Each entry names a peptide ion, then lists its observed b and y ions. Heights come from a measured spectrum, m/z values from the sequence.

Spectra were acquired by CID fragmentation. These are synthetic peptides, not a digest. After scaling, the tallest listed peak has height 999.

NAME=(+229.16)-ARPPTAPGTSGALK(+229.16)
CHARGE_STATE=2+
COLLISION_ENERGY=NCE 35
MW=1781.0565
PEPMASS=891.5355
m/z 相対強度 帰属
301.207 80 b(1)
376.276 509 y(1)
431.763 30 y(7)++
457.308 390 b(2)
480.290 30 y(8)++
489.360 240 y(2)
539.814 20 b(9)++
554.361 10 b(3)
560.397 60 y(3)
566.332 10 y(10)++
583.330 20 b(10)++
611.841 40 b(11)++
614.859 10 y(11)++
617.418 210 y(4)
647.359 130 b(12)++
663.385 230 y(12)++
704.450 250 y(5)
741.435 90 y(13)++
752.462 100 b(5)
805.498 250 y(6)
823.499 320 b(6)
862.520 100 y(7)
959.572 839 y(8)
977.573 70 b(8)
1030.609 250 y(9)
1078.621 50 b(9)
1131.657 150 y(10)
1165.653 70 b(10)
1222.674 50 b(11)
1228.710 100 y(11)
1293.711 180 b(12)
1325.763 999 y(12)
1406.795 350 b(13)
1481.864 60 y(13)

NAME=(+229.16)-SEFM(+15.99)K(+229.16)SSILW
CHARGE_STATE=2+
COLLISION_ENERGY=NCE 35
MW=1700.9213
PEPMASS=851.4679
m/z 相対強度 帰属
317.202 20 b(1)
318.181 20 y(2)
446.245 90 b(2)
549.307 30 b(5)++
592.823 50 b(6)++
593.313 60 b(3)
605.329 50 y(5)
636.339 280 b(7)++
693.370 669 y(9)++
740.349 60 b(4)
749.423 999 b(9)++
962.587 40 y(6)
1109.623 10 y(7)
1256.691 40 y(8)
1384.755 20 b(8)
1385.734 20 y(9)

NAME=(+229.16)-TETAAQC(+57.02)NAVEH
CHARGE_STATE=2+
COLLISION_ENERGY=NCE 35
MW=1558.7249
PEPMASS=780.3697
m/z 相対強度 帰属
285.119 132 y(2)
331.218 38 b(1)
384.188 94 y(3)
455.225 57 y(4)
460.260 132 b(2)
561.308 132 b(3)
569.268 57 y(5)
615.264 57 y(11)++
632.345 358 b(4)
703.382 434 b(5)
729.298 113 y(6)
831.441 585 b(6)
857.357 38 y(7)
928.394 94 y(8)
991.472 170 b(7)
999.431 57 y(9)
1100.479 94 y(10)
1105.515 226 b(8)
1176.552 547 b(9)
1229.521 38 y(11)
1275.620 999 b(10)
1404.663 999 b(11)

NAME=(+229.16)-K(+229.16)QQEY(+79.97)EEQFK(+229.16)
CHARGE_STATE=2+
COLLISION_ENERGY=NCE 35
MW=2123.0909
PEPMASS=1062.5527
m/z 相対強度 帰属
376.276 579 y(1)
523.344 529 y(2)
576.762 20 y(6)++
587.428 999 b(1)
608.312 40 b(5)++
651.403 619 y(3)
672.834 50 b(6)++
705.313 40 y(8)++
715.487 659 b(2)
737.355 40 b(7)++
769.342 10 y(9)++
780.445 589 y(4)
801.384 370 b(8)++
843.545 639 b(3)
874.918 140 b(9)++
909.488 230 y(5)
972.588 819 b(4)
1152.518 529 y(6)
1215.618 210 b(5)
1281.560 80 y(7)
1344.660 430 b(6)
1473.703 819 b(7)
1601.761 470 b(8)
1748.830 450 b(9)

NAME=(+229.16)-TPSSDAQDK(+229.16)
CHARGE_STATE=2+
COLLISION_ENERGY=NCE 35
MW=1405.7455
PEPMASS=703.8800
m/z 相対強度 帰属
331.218 460 b(1)
376.276 859 y(1)
446.732 30 y(6)++
491.303 120 y(2)
515.303 90 b(3)
538.775 150 y(8)++
602.335 70 b(4)
619.361 160 y(3)
690.398 709 y(4)
717.362 589 b(5)
788.399 70 b(6)
805.425 30 y(5)
892.457 90 y(6)
916.457 140 b(7)
979.489 50 y(7)
1031.484 959 b(8)
1076.542 999 y(8)

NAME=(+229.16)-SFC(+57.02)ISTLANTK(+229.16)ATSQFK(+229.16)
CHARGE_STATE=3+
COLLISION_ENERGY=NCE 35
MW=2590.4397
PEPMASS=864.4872
m/z 相対強度 帰属
317.202 178 b(1)
376.276 428 y(1)
464.271 178 b(2)
523.344 357 y(2)
624.301 428 b(3)
634.392 285 y(7)++
651.403 214 y(3)
684.916 535 y(8)++
737.385 392 b(4)
738.435 606 y(4)
741.938 321 y(9)++
777.456 714 y(10)++
824.417 321 b(5)
833.998 678 y(11)++
839.482 571 y(5)
841.471 999 b(11)++
876.990 250 b(12)++
884.522 143 y(12)++
910.520 642 y(6)
925.465 250 b(6)
928.038 999 y(13)++
971.029 178 b(14)++
984.580 428 y(14)++
1035.059 321 b(15)++
1038.549 285 b(7)
1064.595 642 y(15)++
1108.593 464 b(16)++
1109.586 428 b(8)
1138.130 678 y(16)++
1223.629 214 b(9)
1267.777 107 y(7)
1324.677 143 b(10)
1368.825 107 y(8)
1482.868 143 y(9)
1553.905 143 y(10)

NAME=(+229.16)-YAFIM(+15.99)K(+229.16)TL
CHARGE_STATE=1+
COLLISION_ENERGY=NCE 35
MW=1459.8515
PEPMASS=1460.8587
m/z 相対強度 帰属
464.271 82 b(2)
590.407 233 y(3)
611.339 329 b(3)
724.423 479 b(4)
737.443 192 y(4)
850.527 123 y(5)
871.459 137 b(5)
997.595 219 y(6)
1068.632 329 y(7)
1228.716 972 b(6)
1329.764 999 b(7)

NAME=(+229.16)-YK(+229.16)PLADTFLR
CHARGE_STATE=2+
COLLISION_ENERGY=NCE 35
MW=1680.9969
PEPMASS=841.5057
m/z 相対強度 帰属
361.695 10 y(6)++
393.234 40 b(1)
418.237 10 y(7)++
435.271 10 y(3)
466.764 20 y(8)++
516.336 20 b(5)++
536.319 959 y(4)
573.850 220 b(6)++
624.374 140 b(7)++
645.393 90 y(9)++
651.346 40 y(5)
697.908 220 b(8)++
722.383 130 y(6)
750.491 380 b(2)
754.450 210 b(9)++
932.520 320 y(8)
960.628 40 b(4)
1031.665 40 b(5)
1146.692 999 b(6)
1247.740 20 b(7)
1289.778 60 y(9)
1394.808 30 b(8)
1507.892 90 b(9)

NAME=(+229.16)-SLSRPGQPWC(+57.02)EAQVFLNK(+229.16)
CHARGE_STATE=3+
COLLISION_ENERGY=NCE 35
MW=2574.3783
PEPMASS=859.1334
m/z 相対強度 帰属
317.202 51 b(1)
375.739 10 y(4)++
376.276 278 y(1)
414.250 31 b(6)++
425.273 31 y(5)++
430.286 41 b(2)
478.280 51 b(7)++
489.303 41 y(6)++
490.319 216 y(2)
517.318 51 b(3)
524.821 10 y(7)++
526.806 21 b(8)++
589.343 31 y(8)++
603.403 319 y(3)
619.846 51 b(9)++
669.358 31 y(9)++
673.419 113 b(4)
699.861 103 b(10)++
750.471 577 y(4)
762.398 155 y(10)++
764.382 371 b(11)++
770.472 82 b(5)
799.901 350 b(12)++
810.924 124 y(11)++
827.494 999 b(6)
849.540 288 y(5)
863.930 381 b(13)++
874.953 21 y(12)++
903.464 31 y(13)++
913.464 546 b(14)++
951.990 144 y(14)++
955.552 134 b(7)
977.598 82 y(6)
986.999 350 b(15)++
1030.041 62 y(15)++
1043.541 216 b(16)++
1048.635 113 y(7)
1052.605 62 b(8)
1073.557 82 y(16)++
1100.562 227 b(17)++
1130.099 21 y(17)++
1177.678 41 y(8)
1337.708 51 y(9)
1598.795 41 b(12)
1620.841 10 y(11)
1726.853 10 b(13)
1825.922 10 b(14)

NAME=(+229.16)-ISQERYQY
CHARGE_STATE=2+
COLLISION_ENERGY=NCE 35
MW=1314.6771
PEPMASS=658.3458
m/z 相対強度 帰属
310.140 30 y(2)
315.156 160 y(4)++
343.254 280 b(1)
422.248 390 b(5)++
430.286 100 b(2)
443.706 20 y(6)++
473.203 60 y(3)
503.780 170 b(6)++
558.345 200 b(3)
567.809 999 b(7)++
629.304 360 y(4)
687.387 430 b(4)
758.347 50 y(5)
843.489 50 b(5)
886.405 70 y(6)
973.437 679 y(7)
1006.552 20 b(6)
1134.610 10 b(7)